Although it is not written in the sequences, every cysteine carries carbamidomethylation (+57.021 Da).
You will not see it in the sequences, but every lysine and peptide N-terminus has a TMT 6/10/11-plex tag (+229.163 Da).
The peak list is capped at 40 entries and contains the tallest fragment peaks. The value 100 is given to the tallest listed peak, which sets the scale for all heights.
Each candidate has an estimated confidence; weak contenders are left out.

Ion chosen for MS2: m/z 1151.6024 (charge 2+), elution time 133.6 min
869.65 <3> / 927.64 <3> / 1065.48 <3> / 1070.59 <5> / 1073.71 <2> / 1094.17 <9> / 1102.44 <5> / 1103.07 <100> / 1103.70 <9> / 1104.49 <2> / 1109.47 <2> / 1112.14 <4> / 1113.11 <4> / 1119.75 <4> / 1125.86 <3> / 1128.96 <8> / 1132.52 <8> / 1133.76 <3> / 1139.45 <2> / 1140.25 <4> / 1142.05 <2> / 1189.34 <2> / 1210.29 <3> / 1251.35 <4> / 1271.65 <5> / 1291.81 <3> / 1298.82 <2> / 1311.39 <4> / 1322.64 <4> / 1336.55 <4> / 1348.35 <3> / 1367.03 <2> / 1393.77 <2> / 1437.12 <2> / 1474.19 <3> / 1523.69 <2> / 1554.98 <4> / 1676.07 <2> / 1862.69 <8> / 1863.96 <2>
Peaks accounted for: y13-H3PO4 1291.81, p-H3PO4²⁺ 1103.07
Top candidate: AAASGPASASAPAAEILLT(+79.97)PAR [45%] or AAASGPASAS(+79.97)APAAEILLTPAR [10%] or none of these [45%]

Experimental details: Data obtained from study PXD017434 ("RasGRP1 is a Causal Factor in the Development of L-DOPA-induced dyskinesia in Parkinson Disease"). In terms of species, the sample is from Mus musculus. Experimental condition: material: striatum; treatment: L-DOPA; extract: phosphopeptide enrichment (Fe-NTA). Enzyme used for proteolysis: trypsin. MS2 spectra: CID, acquired on Orbitrap Fusion. Fragments were measured at unit resolution, so match them within 0.5 m/z.